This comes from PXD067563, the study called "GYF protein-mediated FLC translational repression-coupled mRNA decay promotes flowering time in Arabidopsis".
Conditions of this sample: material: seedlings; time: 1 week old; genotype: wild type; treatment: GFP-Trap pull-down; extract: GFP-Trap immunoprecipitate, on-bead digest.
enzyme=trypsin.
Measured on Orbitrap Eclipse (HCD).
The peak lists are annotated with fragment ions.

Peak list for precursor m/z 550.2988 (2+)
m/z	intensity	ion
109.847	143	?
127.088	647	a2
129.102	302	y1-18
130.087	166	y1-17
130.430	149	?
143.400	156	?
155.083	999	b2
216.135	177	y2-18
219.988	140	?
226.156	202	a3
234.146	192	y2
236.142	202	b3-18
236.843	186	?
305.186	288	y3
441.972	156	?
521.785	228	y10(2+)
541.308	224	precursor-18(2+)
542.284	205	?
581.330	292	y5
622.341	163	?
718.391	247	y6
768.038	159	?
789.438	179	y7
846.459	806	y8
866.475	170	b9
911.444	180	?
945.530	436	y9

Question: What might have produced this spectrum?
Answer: GPVGAHYLASK, 99%

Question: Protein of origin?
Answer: Glucose-6-phosphate 1-dehydrogenase 1, chloroplastic (G6PD1, Q43727), residues 555 to 565 (other genes whose proteins hold it: 5).

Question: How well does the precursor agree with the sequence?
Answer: The m/z should be 550.2984 in theory, so the error is +0.8 ppm.

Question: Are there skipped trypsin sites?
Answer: There are none.